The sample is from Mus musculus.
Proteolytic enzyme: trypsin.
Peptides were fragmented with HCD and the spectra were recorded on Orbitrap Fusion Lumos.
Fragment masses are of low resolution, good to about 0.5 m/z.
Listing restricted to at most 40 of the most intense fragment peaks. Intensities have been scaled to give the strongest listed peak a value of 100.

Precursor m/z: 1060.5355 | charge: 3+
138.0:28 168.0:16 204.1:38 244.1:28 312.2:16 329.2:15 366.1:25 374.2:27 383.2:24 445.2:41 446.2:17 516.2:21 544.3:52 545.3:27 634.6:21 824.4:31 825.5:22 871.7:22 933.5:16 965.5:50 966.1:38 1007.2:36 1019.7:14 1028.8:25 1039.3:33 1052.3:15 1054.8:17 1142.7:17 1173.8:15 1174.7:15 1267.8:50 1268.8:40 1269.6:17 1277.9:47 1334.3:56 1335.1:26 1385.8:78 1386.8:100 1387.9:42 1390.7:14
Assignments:
1334.3: y25^2
1267.8: y13
1277.9: y24^2
1268.8: y13 M+1
1039.3: y20-H2O^2
383.2: b4-NH3
871.7: y9
634.6: y13^2
312.2: b3-NH3
329.2: b3
1390.7: y26^2
Leading candidate: QAEAILSN[Deamidated]QEYTLAHLEPPDSLAAAEAGIR, 0.30; else QAEAILSNQ[Deamidated]EYTLAHLEPPDSLAAAEAGIR, 0.10
These differ only in where the modification sits.